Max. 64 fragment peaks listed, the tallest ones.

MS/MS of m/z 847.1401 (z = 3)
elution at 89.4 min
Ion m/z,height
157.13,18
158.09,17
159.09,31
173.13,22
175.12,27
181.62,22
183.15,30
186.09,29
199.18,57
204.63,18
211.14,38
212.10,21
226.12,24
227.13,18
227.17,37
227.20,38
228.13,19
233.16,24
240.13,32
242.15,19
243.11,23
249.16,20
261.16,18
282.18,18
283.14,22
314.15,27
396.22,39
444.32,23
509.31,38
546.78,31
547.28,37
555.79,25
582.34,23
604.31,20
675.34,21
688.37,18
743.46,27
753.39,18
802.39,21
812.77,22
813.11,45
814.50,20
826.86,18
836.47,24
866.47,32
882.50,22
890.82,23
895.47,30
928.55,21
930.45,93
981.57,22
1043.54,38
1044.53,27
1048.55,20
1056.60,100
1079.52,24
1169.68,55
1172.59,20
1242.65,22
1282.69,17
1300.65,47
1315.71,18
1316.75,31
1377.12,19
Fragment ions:
  444.32 y4
  743.46 y7
  814.50 y8
  928.55 y9
  1056.60 y11
  1169.68 y12
  1316.75 y13
  186.09 b2
  314.15 b3
  895.47 b8
  555.79 b10++
  1048.55 b20++
  981.57 y10-H2O
  546.78 b10-H2O++
  547.28 b10-NH3++
  158.09 a2
  242.15 internal LGA
  243.11 internal GAN
  159.09 imm. W
Putative IDs: {"NAQKPIGWNTLFLGANAVAEILAK": "probable"}
Chemical formula: C117H187N31O32
Calculated mass: 2538.3958 Da
Precursor error: +1.0 ppm
Intensity explained: 32%
Bond coverage: 11 of 23
Precursor neutral mass: 2538.398 Da
Order taken from the database: N1-A2, K4-W8, N9-T10, G14-A15, V18-E20, I21-K24

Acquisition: Taxonomy: Drosophila melanogaster. The sample: material: ovary; genotype: transgenic Zucchini-TurboID; treatment: bait: Zucchini-TurboID; extract: streptavidin-enriched biotinylated peptides. Cleavage enzyme: trypsin. Data were collected with HCD fragmentation on Orbitrap Eclipse.